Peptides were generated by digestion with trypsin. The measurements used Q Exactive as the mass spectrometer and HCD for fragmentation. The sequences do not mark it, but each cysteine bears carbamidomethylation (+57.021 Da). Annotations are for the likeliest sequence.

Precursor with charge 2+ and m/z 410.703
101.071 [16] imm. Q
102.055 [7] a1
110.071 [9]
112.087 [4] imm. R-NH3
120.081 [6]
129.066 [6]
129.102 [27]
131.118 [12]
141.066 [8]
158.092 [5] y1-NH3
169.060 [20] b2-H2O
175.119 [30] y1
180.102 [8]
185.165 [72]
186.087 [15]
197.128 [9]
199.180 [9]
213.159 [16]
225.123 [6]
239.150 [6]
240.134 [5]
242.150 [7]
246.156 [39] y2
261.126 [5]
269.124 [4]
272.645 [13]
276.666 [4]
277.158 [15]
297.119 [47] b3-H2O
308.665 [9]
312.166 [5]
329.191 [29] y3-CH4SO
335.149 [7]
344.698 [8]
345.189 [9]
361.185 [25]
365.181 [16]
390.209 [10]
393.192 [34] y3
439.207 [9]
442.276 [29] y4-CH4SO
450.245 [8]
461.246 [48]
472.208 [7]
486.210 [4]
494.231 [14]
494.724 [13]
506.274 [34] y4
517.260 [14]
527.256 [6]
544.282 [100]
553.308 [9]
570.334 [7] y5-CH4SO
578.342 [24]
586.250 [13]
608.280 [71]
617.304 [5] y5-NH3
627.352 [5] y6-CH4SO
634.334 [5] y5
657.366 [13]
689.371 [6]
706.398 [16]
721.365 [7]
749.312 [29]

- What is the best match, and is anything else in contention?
  EGQLM[Oxidation]AR (confidence 99%)

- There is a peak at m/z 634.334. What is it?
  The peak at m/z 634.334 comes from y5, that is, the last 5 residues (QLMAR), charge 1+.